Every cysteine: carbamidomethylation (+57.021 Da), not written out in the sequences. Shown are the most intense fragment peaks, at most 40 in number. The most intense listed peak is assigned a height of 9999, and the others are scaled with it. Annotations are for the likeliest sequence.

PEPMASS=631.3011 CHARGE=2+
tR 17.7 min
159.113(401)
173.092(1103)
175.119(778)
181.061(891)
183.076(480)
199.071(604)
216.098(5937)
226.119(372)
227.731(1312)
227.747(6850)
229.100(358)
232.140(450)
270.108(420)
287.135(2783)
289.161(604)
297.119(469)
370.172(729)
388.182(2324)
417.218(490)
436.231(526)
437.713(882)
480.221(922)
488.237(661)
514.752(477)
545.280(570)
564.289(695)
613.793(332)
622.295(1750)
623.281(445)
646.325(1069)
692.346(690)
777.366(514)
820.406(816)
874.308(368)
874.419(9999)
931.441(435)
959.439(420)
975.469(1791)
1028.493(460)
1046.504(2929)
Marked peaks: y1 = 175.119, y2 = 232.140, y4 = 417.218, y5 = 545.280, y6 = 646.325, y7 = 777.366, y8 = 874.419, y8²⁺ = 437.713, y9 = 975.469, y9²⁺ = 488.237, y10 = 1046.504, b2 = 216.098, b3 = 287.135, b4 = 388.182, y10-H2O = 1028.493, y10-H2O²⁺ = 514.752, b2-NH3 = 199.071, b3-NH3 = 270.108, b4-H2O = 370.172, parent-H2O²⁺ = 622.295, int. AT = 173.092, int. PM = 229.100
Call: SQATPMTQGQGR (0.99)
Modifications: none | Explained intensity: 69% | Backbone bonds with an ion: 9 of 11 | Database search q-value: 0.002 | Measured neutral mass: 1260.588 Da

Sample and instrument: The enzyme used for digestion was trypsin. Note that fragmentation was by HCD.